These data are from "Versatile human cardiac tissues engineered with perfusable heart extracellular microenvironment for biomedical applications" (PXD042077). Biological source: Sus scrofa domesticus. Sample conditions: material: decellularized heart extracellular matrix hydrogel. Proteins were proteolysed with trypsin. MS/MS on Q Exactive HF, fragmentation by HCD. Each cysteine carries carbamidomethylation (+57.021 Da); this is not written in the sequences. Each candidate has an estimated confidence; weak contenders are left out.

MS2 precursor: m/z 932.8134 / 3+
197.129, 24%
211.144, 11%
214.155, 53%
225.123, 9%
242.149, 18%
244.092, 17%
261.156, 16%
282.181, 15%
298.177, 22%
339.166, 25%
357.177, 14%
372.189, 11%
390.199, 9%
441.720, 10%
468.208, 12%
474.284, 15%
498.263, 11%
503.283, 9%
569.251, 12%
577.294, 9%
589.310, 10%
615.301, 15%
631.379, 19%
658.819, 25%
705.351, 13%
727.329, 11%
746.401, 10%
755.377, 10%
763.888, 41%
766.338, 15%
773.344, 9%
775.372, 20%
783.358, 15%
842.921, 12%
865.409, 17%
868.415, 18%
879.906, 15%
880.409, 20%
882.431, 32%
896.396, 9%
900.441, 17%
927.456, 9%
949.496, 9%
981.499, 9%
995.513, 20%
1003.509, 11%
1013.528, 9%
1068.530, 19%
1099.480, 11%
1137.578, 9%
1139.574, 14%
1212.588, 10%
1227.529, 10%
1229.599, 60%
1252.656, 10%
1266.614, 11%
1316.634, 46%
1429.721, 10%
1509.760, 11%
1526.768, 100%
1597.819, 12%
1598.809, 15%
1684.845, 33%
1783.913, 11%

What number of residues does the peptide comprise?
26 amino acid residues.

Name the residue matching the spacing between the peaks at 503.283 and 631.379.
The distance between the peaks is 128.096, which fits the residue mass of lysine (K), 128.095.

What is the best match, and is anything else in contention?
QLNETGGTVLVSAPISPEEQDKIENK
Match confidence: confident, 99%

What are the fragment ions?
y2	261.156
y3	390.199
y4	503.283
y5	631.379
y6	746.401
y8	1003.509
y10	1229.599
y10++	615.301
y11	1316.634
y11++	658.819
y12	1429.721
y13	1526.768
y13++	763.888
y14	1597.819
y15	1684.845
y15++	842.921
y16	1783.913
b2	242.149
b9	900.441
b10	1013.528
y3-H2O	372.189
y10-NH3	1212.588
y13-NH3	1509.760
y13-NH3++	755.377
b2-NH3	225.123
b3-NH3	339.166
b4-NH3	468.208
b5-NH3	569.251
b8-H2O	783.358
b9-H2O	882.431
b10-H2O	995.513
b13-H2O	1252.656
a2	214.155
int PI	211.144
int NE	244.092
int API	282.181
int PIS	298.177
int LNE	357.177
int PEEQDK	727.329
y14 M+1	1598.809

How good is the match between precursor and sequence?
theoretical_mz=932.8136; error=-0.2 ppm.

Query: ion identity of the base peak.
The ion observed at m/z 1526.768 is y13. It represents the last 13 residues (PISPEEQDKIENK), charge 1+.

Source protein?
Dystrophin (DMD, Q5GN48), residues 2265 to 2290; it is shared, with other genes numbering 5.